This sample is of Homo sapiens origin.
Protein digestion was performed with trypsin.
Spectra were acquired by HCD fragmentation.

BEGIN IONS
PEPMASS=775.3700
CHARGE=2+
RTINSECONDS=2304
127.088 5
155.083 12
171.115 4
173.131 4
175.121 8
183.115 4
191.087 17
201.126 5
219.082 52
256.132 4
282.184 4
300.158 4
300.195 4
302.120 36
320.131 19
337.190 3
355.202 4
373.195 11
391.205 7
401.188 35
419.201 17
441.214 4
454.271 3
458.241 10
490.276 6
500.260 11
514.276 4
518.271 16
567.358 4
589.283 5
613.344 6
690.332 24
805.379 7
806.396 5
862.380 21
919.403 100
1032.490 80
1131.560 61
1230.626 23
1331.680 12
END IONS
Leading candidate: M[Oxidation]ATVVLGGDTMGPER (confidence 0.90)
Share of listed intensity explained: 94%; Measured neutral mass: 1548.725 Da; Residues whose order the peaks leave open: M1-A2, G8-D9, G12-E14
Fragment ions: y1 +R = 175.121; y4 +GPE = 458.241; y5 +M = 589.283; y6 +T = 690.332; y8 +GD = 862.380; y9 +G = 919.403; y10 +L = 1032.490; y11 +V = 1131.560; y12 +V = 1230.626; y13 +T = 1331.680; b2 +M[Oxidation]A = 219.082; b3 +T = 320.131; b4 +V = 419.201; b5 +V = 518.271; y4-NH3 = 441.214; b2-CH4SO = 155.083; b3-CH4SO = 256.132; b3-H2O = 302.120; b4-CH4SO = 355.202; b4-H2O = 401.188; b5-CH4SO = 454.271; b5-H2O = 500.260; b6-CH4SO = 567.358; b6-H2O = 613.344; a2 = 191.087; a4 = 391.205; a5 = 490.276; internal LG = 171.115; internal TV-CO = 173.131; internal TV-H2O = 183.115; internal TV = 201.126; internal TVV-H2O = 282.184; internal TVV = 300.195